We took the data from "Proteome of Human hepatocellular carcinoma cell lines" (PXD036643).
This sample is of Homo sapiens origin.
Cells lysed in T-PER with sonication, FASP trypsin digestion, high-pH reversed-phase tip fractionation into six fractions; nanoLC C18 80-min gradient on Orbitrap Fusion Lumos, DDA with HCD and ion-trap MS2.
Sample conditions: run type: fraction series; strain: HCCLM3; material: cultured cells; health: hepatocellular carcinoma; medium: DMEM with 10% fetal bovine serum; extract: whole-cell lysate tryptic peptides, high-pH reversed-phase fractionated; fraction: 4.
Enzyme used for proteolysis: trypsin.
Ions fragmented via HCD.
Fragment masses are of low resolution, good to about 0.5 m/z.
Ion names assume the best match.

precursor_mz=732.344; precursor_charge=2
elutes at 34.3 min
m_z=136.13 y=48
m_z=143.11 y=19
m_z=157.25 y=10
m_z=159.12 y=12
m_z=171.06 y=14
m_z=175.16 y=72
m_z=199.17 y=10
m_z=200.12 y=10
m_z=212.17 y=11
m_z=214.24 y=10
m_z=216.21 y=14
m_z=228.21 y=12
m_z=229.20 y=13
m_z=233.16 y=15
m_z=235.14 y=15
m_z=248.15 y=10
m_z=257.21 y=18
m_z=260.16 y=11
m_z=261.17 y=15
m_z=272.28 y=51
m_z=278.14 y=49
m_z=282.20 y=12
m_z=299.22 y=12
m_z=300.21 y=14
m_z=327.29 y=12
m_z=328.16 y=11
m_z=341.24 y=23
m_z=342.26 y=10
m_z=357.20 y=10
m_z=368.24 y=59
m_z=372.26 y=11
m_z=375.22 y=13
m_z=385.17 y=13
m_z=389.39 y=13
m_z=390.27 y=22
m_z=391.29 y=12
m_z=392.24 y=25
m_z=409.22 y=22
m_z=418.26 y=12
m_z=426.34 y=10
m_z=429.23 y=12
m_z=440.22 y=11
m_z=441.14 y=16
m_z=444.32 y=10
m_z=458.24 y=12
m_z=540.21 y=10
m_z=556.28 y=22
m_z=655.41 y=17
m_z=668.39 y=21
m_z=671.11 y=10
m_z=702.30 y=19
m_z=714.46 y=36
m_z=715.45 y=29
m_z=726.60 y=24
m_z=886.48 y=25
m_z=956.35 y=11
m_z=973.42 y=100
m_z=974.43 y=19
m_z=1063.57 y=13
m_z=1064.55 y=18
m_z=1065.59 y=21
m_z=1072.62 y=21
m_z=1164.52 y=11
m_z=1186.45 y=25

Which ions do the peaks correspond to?
175.16 -> y1+ +R, 272.28 -> y2+ +P, 409.22 -> y3+ +H, 556.28 -> y4+ +F, 655.41 -> y5+ +V, 886.48 -> y7+ +C(cam)A, 973.42 -> y8+ +S, 1072.62 -> y9+ +V, 278.14 -> b2+ +YN, 392.24 -> b3+ +N, 157.25 -> y1-H2O+, 260.16 -> b2-H2O+, 261.17 -> b2-NH3+, 375.22 -> b3-NH3+, 1164.52 -> a10+, 974.43 -> y8+ M+1

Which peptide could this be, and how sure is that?
#1 YNNVSC(cam)AVFHPR (99%)

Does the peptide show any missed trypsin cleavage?
It has none.

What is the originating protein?
Coatomer subunit alpha (COPA, P53621), residues 249 to 260.

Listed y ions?
y1, y2, y3, y4, y5, y7, y8 and y9.

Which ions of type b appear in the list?
b2 and b3.